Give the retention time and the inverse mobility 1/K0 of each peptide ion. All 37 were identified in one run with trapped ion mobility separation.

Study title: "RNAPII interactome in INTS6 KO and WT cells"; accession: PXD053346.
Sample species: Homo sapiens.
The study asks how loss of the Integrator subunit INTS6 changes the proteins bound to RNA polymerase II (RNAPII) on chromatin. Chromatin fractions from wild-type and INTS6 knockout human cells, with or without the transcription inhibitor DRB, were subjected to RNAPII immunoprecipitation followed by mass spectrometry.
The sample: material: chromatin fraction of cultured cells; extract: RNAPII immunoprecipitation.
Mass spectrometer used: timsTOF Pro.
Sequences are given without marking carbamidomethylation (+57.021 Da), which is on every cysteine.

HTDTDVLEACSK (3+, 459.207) RT 12.3 min; 1/K0 = 0.759
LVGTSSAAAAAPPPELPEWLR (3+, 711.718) RT 37.0 min; 1/K0 = 0.864
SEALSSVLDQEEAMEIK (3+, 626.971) RT 31.8 min; 1/K0 = 0.899
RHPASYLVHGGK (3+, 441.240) RT 6.8 min; 1/K0 = 0.731
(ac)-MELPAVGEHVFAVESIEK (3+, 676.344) RT 41.7 min; 1/K0 = 0.927
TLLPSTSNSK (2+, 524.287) RT 14.6 min; 1/K0 = 0.824
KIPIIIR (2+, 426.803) RT 20.0 min; 1/K0 = 0.784
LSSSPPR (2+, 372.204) RT 10.5 min; 1/K0 = 0.713
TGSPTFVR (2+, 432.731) RT 13.4 min; 1/K0 = 0.756
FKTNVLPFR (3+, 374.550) RT 23.4 min; 1/K0 = 0.762
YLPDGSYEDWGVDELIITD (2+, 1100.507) RT 42.8 min; 1/K0 = 1.241
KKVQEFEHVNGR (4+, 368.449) RT 6.7 min; 1/K0 = 0.714
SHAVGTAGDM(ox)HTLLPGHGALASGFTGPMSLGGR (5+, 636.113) RT 27.1 min; 1/K0 = 0.957
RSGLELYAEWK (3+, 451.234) RT 25.2 min; 1/K0 = 0.767
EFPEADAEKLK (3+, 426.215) RT 16.5 min; 1/K0 = 0.748
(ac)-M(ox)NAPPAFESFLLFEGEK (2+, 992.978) RT 42.9 min; 1/K0 = 1.231
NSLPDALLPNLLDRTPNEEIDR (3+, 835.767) RT 37.7 min; 1/K0 = 0.929
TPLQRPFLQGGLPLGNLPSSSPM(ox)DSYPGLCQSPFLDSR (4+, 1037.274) RT 41.1 min; 1/K0 = 0.947
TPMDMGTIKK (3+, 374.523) RT 13.3 min; 1/K0 = 0.696
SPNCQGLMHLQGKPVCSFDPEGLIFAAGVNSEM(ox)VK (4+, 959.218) RT 36.5 min; 1/K0 = 1.090
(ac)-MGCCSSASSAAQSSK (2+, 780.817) RT 7.8 min; 1/K0 = 0.944
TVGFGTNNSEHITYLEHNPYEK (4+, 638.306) RT 22.5 min; 1/K0 = 0.877
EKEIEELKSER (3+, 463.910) RT 10.0 min; 1/K0 = 0.782
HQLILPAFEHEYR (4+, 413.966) RT 24.1 min; 1/K0 = 0.755
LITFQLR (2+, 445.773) RT 28.8 min; 1/K0 = 0.792
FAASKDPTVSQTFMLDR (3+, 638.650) RT 24.9 min; 1/K0 = 0.829
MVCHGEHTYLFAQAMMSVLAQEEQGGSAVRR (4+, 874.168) RT 37.2 min; 1/K0 = 1.091
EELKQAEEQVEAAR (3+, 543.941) RT 17.2 min; 1/K0 = 0.810
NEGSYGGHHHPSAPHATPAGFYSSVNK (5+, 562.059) RT 12.9 min; 1/K0 = 0.855
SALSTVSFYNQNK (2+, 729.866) RT 23.2 min; 1/K0 = 0.971
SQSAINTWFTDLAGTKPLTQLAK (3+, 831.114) RT 41.3 min; 1/K0 = 1.042
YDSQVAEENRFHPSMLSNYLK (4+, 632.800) RT 27.4 min; 1/K0 = 0.891
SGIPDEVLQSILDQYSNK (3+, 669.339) RT 42.8 min; 1/K0 = 0.876
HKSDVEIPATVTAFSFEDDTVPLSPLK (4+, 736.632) RT 37.0 min; 1/K0 = 1.001
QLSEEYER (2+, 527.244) RT 10.9 min; 1/K0 = 0.847
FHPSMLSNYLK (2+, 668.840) RT 26.2 min; 1/K0 = 0.931
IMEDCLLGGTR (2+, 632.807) RT 23.6 min; 1/K0 = 0.906